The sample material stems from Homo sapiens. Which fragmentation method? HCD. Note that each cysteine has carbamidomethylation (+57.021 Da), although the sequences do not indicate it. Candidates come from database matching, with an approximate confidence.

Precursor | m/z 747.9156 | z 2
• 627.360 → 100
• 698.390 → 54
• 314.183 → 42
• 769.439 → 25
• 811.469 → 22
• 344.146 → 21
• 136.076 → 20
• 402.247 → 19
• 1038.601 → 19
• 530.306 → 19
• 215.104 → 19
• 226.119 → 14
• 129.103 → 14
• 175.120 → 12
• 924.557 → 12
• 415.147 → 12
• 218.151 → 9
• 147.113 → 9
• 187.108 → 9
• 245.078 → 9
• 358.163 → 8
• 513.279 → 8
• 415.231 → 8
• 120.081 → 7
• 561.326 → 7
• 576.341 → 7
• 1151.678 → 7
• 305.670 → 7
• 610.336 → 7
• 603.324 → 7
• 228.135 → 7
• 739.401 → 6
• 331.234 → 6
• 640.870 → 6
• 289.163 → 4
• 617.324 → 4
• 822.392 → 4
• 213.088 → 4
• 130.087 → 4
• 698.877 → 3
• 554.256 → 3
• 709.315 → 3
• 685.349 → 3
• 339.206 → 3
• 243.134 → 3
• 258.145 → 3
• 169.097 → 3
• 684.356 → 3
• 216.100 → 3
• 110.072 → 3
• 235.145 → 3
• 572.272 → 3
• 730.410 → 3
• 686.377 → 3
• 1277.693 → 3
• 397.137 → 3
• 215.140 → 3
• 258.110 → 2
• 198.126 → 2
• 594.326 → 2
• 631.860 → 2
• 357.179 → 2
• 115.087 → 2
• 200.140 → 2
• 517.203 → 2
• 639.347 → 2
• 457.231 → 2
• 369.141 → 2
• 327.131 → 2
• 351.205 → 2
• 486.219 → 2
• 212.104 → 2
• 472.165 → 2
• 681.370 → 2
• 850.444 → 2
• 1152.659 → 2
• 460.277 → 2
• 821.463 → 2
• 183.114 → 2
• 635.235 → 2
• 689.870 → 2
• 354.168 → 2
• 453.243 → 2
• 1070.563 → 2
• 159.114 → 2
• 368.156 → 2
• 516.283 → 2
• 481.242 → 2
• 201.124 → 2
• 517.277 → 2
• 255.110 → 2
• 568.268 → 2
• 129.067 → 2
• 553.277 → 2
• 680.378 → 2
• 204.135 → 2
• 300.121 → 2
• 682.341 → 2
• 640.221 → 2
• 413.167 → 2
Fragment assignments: y6 698.390, y7 811.469, b3 344.146, y9 1038.601, b2 215.104, y1-H2O 129.103, y8 924.557, y2 218.151, y1 147.113, a2 187.108, int(DEL) 358.163, y5 561.326, y10^2+ 576.341, y10 1151.678, precursor-NH3^2+ 739.401, y3 331.234, y11^2+ 640.870, y1-NH3 130.087, b5-NH3 554.256, b6 684.356, H immonium 110.072, b11 1277.693, y11-H2O^2+ 631.860, int(ELN) 357.179, y2-H2O 200.140, b11^2+ 639.347, b4 457.231, y6-NH3 681.370, y4 460.277, y12-NH3^2+ 689.870, int(HTE) 368.156, int(LHTE) 481.242, y2-NH3 201.124, y6-H2O 680.378
Peptide call: VDELNLLHTELAK
How sure: 99%
PTMs: none
Monoisotopic mass: 1493.8090 Da
Error: +5.1 ppm
Explained intensity: 39%
Observed mass: 1493.817 Da